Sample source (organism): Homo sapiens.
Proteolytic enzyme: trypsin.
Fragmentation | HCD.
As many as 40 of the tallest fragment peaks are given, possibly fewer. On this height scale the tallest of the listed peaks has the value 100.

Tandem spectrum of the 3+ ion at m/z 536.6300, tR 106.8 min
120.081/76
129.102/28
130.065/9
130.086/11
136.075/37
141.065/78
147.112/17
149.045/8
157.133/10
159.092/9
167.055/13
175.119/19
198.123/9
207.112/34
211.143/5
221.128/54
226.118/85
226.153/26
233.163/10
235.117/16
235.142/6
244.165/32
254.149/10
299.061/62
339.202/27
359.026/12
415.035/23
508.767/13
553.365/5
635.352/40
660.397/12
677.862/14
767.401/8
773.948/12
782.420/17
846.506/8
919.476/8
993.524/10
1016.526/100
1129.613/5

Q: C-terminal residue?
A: Arginine, i.e. R.

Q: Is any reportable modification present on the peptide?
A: Yes, the following: carbamylation on the N-terminus.

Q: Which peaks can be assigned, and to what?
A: 175.119 y1, 635.352 y5, 782.420 y6, 919.476 y7, 1016.526 y8, 508.767 y8 2+, 1129.613 y9, 677.862 y11 2+, 141.065 b1, 254.149 b2, 226.153 a2, 198.123 internal PQ-CO, 211.143 internal IP, 226.118 internal PQ, 235.117 internal PH, 339.202 internal IPQ, 120.081 Imm-F, 136.075 Imm-Y

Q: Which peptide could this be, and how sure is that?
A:
1. (carb)-PIPQIPHFPVYTR, fairly confident, 90%

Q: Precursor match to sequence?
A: The deviation from the calculated m/z of 536.6279 is +3.8 ppm.

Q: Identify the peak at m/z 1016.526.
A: What appears at m/z 1016.526 is y8, namely the last 8 residues (PHFPVYTR), charge 1+.